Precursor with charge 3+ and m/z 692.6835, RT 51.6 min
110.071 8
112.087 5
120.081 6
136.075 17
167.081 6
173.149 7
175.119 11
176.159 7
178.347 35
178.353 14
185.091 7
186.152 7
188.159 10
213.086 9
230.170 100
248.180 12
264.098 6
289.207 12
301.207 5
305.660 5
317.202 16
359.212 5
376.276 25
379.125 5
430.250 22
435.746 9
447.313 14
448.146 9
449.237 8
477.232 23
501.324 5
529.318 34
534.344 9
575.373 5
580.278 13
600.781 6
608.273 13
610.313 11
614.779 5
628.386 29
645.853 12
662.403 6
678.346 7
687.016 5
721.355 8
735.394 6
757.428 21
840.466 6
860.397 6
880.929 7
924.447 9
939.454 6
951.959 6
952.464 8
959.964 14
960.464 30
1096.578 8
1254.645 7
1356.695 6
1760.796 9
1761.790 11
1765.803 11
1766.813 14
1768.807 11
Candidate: (+229.16)-SC(+57.02)MLTGTPESVQSAK(+229.16) with a sodium ion in place of a proton (+21.982 Da); the site is not settled (confidence 0.90)
Matched peaks: {"intact tag": 230.170, "y1": 376.276, "b2": 477.232, "b1": 317.202, "y2": 447.313, "a3": 580.278, "b3": 608.273, "a1": 289.207, "y3": 534.344, "y8": 1096.578, "a2": 449.237, "b4": 721.355, "y11^2": 678.346, "y10": 1254.645, "y4": 662.403, "precursor-NH3^3": 687.016}

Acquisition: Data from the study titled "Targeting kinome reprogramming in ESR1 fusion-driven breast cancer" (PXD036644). The study's record names Homo sapiens and Mus musculus. Conditions of this sample: material: patient-derived xenograft tumor; clinical group: ER-positive breast cancer; fraction: 05. The proteins had been digested by trypsin. Spectra were acquired by HCD fragmentation; the instrument was LTQ Orbitrap.